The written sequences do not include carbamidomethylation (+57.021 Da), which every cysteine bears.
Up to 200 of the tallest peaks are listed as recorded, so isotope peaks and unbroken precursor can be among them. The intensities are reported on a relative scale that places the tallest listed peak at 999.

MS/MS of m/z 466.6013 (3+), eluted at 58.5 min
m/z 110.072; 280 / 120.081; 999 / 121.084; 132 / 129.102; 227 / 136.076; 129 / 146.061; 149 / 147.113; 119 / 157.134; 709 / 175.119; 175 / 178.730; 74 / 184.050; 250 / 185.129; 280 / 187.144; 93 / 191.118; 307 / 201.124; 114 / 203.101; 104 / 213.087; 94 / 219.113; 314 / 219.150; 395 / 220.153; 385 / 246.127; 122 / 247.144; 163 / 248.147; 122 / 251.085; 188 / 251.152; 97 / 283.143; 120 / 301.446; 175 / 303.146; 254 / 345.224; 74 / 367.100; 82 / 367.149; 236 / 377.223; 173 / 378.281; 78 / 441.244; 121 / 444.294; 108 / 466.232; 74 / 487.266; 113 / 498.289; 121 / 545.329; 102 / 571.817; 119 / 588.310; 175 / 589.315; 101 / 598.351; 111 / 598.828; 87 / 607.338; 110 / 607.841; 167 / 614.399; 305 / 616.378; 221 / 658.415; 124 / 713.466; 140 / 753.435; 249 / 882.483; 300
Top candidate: AIAFIEHTVLQR
Reliability: almost certain, 99%
Lower-ranked matches: none found
Elemental formula: C64H104N18O17 | Calculated mass: 1396.7827 Da | Explained intensity: 47% | Cleavages seen: 7 of 11 | Protein: Acyl-coenzyme A oxidase (acox3, A0A8M1PGE7) | Species: Danio rerio | Neutral mass: 1396.782 Da | Residues the ladder does not order: A1-I2, T8-Q11
Marked peaks:
immonium H: 110.072
immonium F: 120.081
immonium F isotope: 121.084
a2: 157.134
y1: 175.119
b2: 185.129
int(AF-CO): 191.118
int(TV): 201.124
int(AF): 219.113
y6++: 377.223
y8++: 498.289
y9++: 571.817
y10-NH3++: 598.828
y10++: 607.338
y5: 616.378
y6: 753.435
y7: 882.483

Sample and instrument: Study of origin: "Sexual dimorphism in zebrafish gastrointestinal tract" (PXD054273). Species sampled: Danio rerio. Experimental condition: material: gastrointestinal tract. The digesting enzyme was trypsin. MS2 spectra: HCD, acquired on Q Exactive HF.